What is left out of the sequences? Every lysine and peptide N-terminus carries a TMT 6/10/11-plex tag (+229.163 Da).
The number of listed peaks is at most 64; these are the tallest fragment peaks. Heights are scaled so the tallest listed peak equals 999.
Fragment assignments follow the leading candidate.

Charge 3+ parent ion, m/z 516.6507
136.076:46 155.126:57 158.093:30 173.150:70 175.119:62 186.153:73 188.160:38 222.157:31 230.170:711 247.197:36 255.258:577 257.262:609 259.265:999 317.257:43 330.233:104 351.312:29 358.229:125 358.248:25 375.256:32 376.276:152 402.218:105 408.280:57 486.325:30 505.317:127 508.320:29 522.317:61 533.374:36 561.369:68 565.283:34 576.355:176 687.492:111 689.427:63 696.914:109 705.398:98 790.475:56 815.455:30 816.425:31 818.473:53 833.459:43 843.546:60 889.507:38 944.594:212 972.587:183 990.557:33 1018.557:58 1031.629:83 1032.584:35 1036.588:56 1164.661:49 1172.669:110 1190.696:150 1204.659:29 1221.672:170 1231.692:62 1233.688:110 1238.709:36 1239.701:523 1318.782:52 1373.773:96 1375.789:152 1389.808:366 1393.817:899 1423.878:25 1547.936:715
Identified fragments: 376.276 -> y1 +K, 505.317 -> y2 +E, 576.355 -> y3 +A, 705.398 -> y4 +E, 833.459 -> y5 +Q, 358.229 -> b1 +Q, 358.248 -> b2++ +K, 843.546 -> b3 +Q, 972.587 -> b4 +E, 522.317 -> b5++ +A, 1172.669 -> b6 +E, 815.455 -> y5-H2O, 816.425 -> y5-NH3, 330.233 -> a1, 687.492 -> a2, 944.594 -> a4, 1547.936 -> p, 230.170 -> intact tag
Possible sequences:
1) QKQEAEK | 0.99
Mods: only the fixed ones; Intensity explained: 32%; Bonds covered: 6 of 6; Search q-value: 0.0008; Species: Pisum sativum

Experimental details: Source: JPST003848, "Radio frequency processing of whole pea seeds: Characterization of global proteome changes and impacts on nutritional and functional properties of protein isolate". Biological source: Lathyrus oleraceus subsp. oleraceus. Conditions of this sample: material: seed protein isolate. The protease here was trypsin. MS/MS acquired on Q Exactive.